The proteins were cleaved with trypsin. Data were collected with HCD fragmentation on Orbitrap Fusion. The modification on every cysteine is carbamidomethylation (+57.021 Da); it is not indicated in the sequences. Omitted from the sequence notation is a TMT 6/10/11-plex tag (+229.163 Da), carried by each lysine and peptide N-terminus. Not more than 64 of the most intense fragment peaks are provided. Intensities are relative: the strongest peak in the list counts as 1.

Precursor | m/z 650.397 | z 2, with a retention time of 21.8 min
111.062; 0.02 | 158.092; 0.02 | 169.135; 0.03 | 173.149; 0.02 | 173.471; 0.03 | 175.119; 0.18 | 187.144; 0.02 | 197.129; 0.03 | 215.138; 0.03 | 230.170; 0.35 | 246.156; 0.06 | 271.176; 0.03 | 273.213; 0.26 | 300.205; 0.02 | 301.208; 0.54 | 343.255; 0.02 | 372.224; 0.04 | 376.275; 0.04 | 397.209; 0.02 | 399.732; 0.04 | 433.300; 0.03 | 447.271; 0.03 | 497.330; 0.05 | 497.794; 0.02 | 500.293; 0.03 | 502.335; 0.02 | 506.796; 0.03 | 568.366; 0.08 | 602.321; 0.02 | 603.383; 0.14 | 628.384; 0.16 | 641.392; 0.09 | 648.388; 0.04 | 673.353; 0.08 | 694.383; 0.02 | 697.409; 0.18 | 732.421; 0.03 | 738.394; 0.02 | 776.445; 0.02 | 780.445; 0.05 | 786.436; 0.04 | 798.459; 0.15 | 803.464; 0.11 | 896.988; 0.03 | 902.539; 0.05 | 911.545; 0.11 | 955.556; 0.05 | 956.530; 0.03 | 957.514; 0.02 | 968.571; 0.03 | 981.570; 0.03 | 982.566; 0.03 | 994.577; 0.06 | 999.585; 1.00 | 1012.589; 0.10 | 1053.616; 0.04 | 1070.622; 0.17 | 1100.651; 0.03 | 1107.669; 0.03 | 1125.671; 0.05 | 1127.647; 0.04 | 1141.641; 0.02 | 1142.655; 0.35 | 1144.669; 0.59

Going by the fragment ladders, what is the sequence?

The precursor, m/z 650.397 with charge state 2+, has neutral mass 1298.779 Da.

y ions read from the C-terminal end; the starting point is water plus a proton (19.018):
y1 175.119: +156.101 = R
y(n) 502.335: +327.216 = an open gap
y(n) 603.383: +101.048 = T
y(n) 732.421: +129.038 = E
y(n) 803.464: +71.043 = A
y(n) 902.539: +99.075 = V
y(n) 999.585: +97.046 = P
From: last y ion; to: whole peptide (MH+); difference: 300.20 = A with the terminal +229.16

The b series is read from the N-terminus and starts from a proton (1.007):
b1 301.208: +300.201 = A with the terminal +229.16
b3 497.330: +196.122 = maybe P + V; order not shown
b4 568.366: +71.036 = A
b5 697.409: +129.043 = E
b6 798.459: +101.050 = T
b7 911.545: +113.086 = L/I
b8 1012.589: +101.044 = T
b9 1125.671: +113.082 = L/I
From the final b ion to the full peptide (MH+, water subtracted): 156.11 = R

The matched peptide reads APVAETLTLR and has a calculated mass of 1298.776 Da. The ladders do not distinguish L from I.

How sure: 0.99
Peak identities:
y1-NH3: 158.092
PV-CO internal: 169.135
y1: 175.119
TL-CO internal: 187.144
PV internal: 197.129
TL internal: 215.138
whole tag: 230.170
y2-NH3: 271.176
a1: 273.213
b1: 301.208
y3-NH3: 372.224
PVAE internal: 397.209
b3: 497.330
y9^2: 500.293
y4: 502.335
b4: 568.366
y5: 603.383
precursor-H2O^2: 641.392
b5: 697.409
y6: 732.421
b6-H2O: 780.445
y7-NH3: 786.436
b6: 798.459
y7: 803.464
y8: 902.539
b7: 911.545
y9-H2O: 981.570
y9-NH3: 982.566
b8-H2O: 994.577
y9: 999.585
b8: 1012.589
b9-H2O: 1107.669
b9: 1125.671